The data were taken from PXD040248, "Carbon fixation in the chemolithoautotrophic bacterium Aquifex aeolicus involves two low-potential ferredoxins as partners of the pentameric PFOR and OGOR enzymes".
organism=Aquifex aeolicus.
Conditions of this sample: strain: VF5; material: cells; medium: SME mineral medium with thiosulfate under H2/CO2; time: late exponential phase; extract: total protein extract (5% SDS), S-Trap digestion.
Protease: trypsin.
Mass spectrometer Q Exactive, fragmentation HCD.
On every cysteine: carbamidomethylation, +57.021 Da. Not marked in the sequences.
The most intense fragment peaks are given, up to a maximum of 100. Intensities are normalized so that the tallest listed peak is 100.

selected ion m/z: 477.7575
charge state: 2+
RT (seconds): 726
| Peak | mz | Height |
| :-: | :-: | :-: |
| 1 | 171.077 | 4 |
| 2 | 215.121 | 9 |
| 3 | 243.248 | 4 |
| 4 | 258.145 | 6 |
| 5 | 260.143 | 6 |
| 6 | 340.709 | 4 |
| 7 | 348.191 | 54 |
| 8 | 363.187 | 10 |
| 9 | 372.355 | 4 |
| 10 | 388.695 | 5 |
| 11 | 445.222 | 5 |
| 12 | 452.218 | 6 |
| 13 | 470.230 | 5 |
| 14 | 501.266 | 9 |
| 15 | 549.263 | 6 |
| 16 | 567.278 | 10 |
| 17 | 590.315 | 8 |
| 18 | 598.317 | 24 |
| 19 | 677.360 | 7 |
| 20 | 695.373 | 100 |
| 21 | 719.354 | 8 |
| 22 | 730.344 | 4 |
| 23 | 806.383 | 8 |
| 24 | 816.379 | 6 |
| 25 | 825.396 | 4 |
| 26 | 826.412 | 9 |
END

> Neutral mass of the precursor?
By the relation M = (m/z − 1.00728) × 2, M is 953.500 Da.

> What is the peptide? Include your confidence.
KMPPGPAEK
Posterior probability: 0.99

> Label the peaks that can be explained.
258.15 = y2-18, 260.14 = b2, 348.19 = y7^2, 501.27 = y5, 549.26 = PPGPAE internal, 590.32 = b6-18, 598.32 = y6, 677.36 = y7-18, 695.37 = y7, 826.41 = y8

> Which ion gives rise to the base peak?
The identity of the m/z 695.373 peak is y7: the last 7 residues (PPGPAEK), charge 1+.

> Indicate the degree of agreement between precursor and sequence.
m/z (calc) = 477.7575; error = 0.0 ppm.

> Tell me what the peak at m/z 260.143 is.
The peak at m/z 260.143 belongs to b2, i.e. the first 2 residues (KM), charge 1+.